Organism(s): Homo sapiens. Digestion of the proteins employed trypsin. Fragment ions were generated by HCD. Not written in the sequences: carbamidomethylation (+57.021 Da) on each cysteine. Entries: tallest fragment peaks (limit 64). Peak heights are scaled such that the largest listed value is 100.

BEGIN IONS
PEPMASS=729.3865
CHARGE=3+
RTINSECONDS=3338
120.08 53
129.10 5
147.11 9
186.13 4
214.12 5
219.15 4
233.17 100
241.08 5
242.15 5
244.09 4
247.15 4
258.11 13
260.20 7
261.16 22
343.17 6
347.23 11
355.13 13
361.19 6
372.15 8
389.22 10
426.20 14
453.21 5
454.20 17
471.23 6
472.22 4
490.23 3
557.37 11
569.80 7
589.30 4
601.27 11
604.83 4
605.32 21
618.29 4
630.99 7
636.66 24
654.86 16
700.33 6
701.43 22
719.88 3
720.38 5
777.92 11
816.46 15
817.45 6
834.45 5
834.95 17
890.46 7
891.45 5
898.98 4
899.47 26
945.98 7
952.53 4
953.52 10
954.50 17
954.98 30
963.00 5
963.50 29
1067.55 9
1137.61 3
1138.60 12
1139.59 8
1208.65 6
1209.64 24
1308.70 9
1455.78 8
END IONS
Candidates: {"FIQENVFVAANHN[+0.9840]GSPLSIK": 0.98}
Modified residues: deamidation on N13
Theoretical neutral mass: 2185.1168 Da
Cleavages seen: 16 of 19
Protein: Uridine 5'-monophosphate synthase (UMPS, P11172)
Order not fixed by the main ion series: F1-I2, G14-S15, P16-L17
Assigned peaks: [(120.08, "imm F"), (129.10, "y1-H2O"), (147.11, "y1"), (186.13, "internal NV-CO"), (214.12, "internal NV"), (219.15, "internal VF-CO"), (233.17, "a2"), (242.15, "internal IQ"), (244.09, "internal EN"), (247.15, "internal VF"), (258.11, "internal QE"), (260.20, "y2"), (261.16, "b2"), (343.17, "internal ENV"), (347.23, "y3"), (361.19, "internal NVF"), (372.15, "internal QEN"), (389.22, "b3"), (471.23, "internal QENV"), (490.23, "internal ENVF"), (557.37, "y5"), (569.80, "y11++"), (605.32, "y12++"), (654.86, "y13++"), (701.43, "y7"), (719.88, "y14-NH3++"), (720.38, "y14-NH3++ isotope"), (777.92, "y15++"), (816.46, "y8"), (834.95, "y16++"), (890.46, "y17-H2O++"), (899.47, "y17++"), (953.52, "y9"), (954.50, "y18-H2O++"), (954.98, "b18-H2O++"), (963.50, "y18++"), (1067.55, "y10"), (1138.60, "y11"), (1209.64, "y12"), (1308.70, "y13"), (1455.78, "y14")]